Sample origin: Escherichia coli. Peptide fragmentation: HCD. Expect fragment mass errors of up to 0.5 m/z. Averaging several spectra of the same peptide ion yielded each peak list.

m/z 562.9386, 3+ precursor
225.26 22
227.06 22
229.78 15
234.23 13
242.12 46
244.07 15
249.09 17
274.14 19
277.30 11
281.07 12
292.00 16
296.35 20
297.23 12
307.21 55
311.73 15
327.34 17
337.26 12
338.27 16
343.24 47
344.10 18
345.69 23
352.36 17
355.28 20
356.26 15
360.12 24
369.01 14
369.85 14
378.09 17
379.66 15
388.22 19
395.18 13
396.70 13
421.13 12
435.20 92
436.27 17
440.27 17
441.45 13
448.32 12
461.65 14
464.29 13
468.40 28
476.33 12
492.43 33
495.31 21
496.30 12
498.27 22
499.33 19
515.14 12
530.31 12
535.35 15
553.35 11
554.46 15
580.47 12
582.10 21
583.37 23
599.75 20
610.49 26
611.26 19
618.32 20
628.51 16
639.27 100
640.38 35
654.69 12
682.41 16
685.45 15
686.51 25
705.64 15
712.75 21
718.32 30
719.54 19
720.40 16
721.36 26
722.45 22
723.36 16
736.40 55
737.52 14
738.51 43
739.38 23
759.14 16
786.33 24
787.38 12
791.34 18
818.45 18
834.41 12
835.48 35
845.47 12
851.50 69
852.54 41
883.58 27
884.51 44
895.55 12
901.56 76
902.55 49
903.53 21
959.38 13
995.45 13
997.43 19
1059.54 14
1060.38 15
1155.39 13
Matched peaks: 242.12 = b2; 307.21 = y2; 327.34 = a3; 337.26 = b3-H2O; 338.27 = b3-NH3; 355.28 = b3; 378.09 = y3; 435.20 = y4; 436.27 = y4 isotope; 468.40 = b4; 530.31 = y10++; 553.35 = b10++; 582.10 = y5; 610.49 = y11++ or b5-H2O; 628.51 = b5; 639.27 = y6; 640.38 = y6 isotope; 786.33 = y7 or b7; 901.56 = b8 or y8; 1059.54 = y10
Proposed peptides:
#1 KIILC[Carbamidomethyl]TGDM[Oxidation]GFGAC[Carbamidomethyl]K, 0.98
Modifications: carbamidomethylation on C5, oxidation on M9 and carbamidomethylation on C14
Chemical formula: C71H119N19O22S3
Calculated mass: 1685.7939 Da